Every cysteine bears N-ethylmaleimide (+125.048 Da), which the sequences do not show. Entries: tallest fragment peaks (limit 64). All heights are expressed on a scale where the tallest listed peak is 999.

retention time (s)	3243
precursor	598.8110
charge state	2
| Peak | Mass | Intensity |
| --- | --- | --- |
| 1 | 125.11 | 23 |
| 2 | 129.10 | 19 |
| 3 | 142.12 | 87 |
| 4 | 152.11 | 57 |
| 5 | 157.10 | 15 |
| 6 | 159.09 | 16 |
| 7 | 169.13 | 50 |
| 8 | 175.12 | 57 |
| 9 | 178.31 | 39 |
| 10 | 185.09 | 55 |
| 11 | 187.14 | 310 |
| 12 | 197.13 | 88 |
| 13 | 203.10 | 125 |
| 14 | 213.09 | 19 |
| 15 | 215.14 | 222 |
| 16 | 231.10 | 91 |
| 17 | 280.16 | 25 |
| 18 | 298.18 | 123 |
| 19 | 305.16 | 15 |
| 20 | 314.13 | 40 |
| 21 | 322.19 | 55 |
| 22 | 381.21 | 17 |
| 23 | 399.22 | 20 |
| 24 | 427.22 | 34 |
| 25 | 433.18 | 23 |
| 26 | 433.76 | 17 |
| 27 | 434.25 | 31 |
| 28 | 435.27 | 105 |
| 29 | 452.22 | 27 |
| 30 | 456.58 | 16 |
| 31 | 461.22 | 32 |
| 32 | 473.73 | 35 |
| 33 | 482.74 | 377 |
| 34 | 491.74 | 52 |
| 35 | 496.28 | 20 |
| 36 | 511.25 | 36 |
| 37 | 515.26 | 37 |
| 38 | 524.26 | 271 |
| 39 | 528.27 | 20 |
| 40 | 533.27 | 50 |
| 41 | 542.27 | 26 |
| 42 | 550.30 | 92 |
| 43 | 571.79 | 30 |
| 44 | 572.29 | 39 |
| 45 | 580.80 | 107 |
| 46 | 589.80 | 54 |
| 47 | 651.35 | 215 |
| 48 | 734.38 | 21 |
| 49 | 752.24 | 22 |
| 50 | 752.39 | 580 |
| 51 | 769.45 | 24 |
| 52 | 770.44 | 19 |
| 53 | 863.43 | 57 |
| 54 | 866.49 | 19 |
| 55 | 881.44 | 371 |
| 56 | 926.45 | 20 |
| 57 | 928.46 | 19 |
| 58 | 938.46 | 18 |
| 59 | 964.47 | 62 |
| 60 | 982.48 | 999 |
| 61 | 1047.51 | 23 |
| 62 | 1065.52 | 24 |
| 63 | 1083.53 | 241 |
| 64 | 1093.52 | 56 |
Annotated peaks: [(175.12, "y1"), (185.09, "int. TT-H2O"), (187.14, "a2"), (197.13, "b2-H2O"), (203.10, "int. TT"), (213.09, "int. TE-H2O"), (215.14, "b2"), (231.10, "int. TE"), (298.18, "b3-H2O"), (305.16, "y2-NH3"), (322.19, "y2"), (427.22, "b4-H2O"), (435.27, "y3"), (482.74, "y8-H2O 2+"), (491.74, "y8 2+"), (528.27, "b5-H2O"), (533.27, "y4-NH3"), (542.27, "y9 2+"), (550.30, "y4"), (589.80, "precursor-H2O 2+"), (651.35, "y5"), (734.38, "y6-H2O"), (752.39, "y6"), (863.43, "y7-H2O"), (881.44, "y7"), (964.47, "y8-H2O"), (982.48, "y8"), (1065.52, "y9-H2O"), (1083.53, "y9")]
Potential peptides: {"LTTETTDLFR": "very high"}
Mods: none | Formula: C52H85N13O19 | Error: -0.9 ppm | Share of listed intensity explained: 77% | Cleavages seen: 9 of 9 | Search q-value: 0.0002 | Precursor neutral mass: 1195.607 Da | Order not shown by the fragments: none

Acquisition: The study's record names Yarrowia lipolytica and Rhodotorula toruloides. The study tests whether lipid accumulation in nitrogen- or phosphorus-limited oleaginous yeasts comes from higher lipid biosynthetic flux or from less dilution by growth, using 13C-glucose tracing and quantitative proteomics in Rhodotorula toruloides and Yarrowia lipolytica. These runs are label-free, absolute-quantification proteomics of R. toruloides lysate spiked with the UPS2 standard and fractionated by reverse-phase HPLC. Sample details: strain: IFO0880; material: cells; method: label-free data-dependent acquisition, Orbitrap Fusion Lumos. Cleaved with trypsin. Spectra were acquired by HCD fragmentation.